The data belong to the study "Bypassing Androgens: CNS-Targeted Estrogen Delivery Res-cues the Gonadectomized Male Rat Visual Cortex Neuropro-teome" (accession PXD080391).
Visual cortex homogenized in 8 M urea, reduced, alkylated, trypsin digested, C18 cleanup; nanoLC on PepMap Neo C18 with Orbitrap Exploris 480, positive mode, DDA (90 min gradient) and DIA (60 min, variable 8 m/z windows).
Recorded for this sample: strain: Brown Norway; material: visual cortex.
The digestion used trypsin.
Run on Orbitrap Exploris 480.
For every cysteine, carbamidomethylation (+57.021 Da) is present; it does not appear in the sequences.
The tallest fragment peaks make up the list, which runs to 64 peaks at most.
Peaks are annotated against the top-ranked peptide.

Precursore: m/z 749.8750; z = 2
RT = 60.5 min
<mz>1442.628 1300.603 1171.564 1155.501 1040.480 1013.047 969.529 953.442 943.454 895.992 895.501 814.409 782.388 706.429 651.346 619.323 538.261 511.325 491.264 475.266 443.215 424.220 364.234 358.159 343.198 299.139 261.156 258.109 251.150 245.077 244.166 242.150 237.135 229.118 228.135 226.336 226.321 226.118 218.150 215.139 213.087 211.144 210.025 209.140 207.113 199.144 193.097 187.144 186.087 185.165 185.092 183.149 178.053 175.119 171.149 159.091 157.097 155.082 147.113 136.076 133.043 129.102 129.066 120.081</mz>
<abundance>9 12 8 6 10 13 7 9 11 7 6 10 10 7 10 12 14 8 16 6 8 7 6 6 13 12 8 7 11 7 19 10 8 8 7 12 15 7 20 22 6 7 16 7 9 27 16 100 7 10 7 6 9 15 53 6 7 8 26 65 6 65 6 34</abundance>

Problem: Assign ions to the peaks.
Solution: 147.113 is y1+; 261.156 is y2+; 424.220 is y3+; 538.261 is y4+; 651.346 is y5+; 814.409 is y6+; 943.454 is y7+; 1171.564 is y9+; 1300.603 is y10+; 199.144 is b2+; 443.215 is b4+; 129.102 is y1-H2O+; 171.149 is a2+; 358.159 is int EDI; 136.076 is Y immonium

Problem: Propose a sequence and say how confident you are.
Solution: VVEDIEYLNYNK
Posterior probability: 0.99

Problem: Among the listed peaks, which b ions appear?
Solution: b2 and b4.

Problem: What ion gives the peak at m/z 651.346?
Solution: m/z 651.346 is due to y5+, that is, the last 5 residues (LNYNK), charge 1+.

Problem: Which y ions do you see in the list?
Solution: y1, y2, y3, y4, y5, y6, y7, y9 and y10.

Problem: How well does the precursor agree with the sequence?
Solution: +0.2 ppm, based on a calculated m/z of 749.8748.